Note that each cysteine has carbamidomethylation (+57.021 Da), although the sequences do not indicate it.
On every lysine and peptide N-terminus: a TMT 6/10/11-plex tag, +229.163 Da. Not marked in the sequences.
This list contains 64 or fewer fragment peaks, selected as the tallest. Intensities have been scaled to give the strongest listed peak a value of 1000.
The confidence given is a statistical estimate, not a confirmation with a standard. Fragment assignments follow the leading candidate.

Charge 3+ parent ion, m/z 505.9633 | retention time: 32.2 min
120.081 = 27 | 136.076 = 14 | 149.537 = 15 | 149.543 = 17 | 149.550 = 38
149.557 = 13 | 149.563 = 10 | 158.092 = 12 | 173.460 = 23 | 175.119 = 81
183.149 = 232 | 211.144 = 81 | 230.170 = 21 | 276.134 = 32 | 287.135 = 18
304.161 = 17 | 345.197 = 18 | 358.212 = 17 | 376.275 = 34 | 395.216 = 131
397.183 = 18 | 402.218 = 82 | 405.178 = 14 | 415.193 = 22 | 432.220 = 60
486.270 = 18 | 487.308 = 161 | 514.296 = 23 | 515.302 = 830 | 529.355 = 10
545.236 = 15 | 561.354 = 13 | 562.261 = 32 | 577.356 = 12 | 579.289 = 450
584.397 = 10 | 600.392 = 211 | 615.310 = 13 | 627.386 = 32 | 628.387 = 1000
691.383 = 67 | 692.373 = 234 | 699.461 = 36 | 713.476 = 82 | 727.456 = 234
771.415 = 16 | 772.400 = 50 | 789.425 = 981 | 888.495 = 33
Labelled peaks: y1 = 175.119 | y2 = 304.161 | y3 = 432.220 | y4 = 579.289 | y5 = 692.373 | y6 = 789.425 | y6++ = 395.216 | y7 = 888.495 | b1 = 345.197 | b2 = 402.218 | b3 = 515.302 | b4 = 628.387 | b5 = 727.456 | y1-NH3 = 158.092 | y2-NH3 = 287.135 | y3-NH3 = 415.193 | y4-NH3 = 562.261 | y6-H2O = 771.415 | y6-NH3 = 772.400 | a3 = 487.308 | a4 = 600.392 | a5 = 699.461 | internal PI-CO = 183.149 | internal PI = 211.144 | internal FQ = 276.134 | internal PIF = 358.212 | internal FQE = 405.178 | internal PIFQ = 486.270 | internal PIFQE = 615.310 | imm(F) = 120.081 | tag ion = 230.170
Best candidate: DGLIVPIFQER
Confidence: confident
Molecular formula: C67[13C]4H115N16[15N]O19
Monoisotopic mass: 1514.8660 Da
Error: +1.4 ppm
Protein: Tissue alpha-L-fucosidase (FUCA1, P04066)
Protein's organism: Homo sapiens

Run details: Derived from Homo sapiens. The sample: material: sperm from semen; clinical group: normal. Proteins were cut into peptides with trypsin. Instrument and fragmentation method: Orbitrap Fusion, HCD.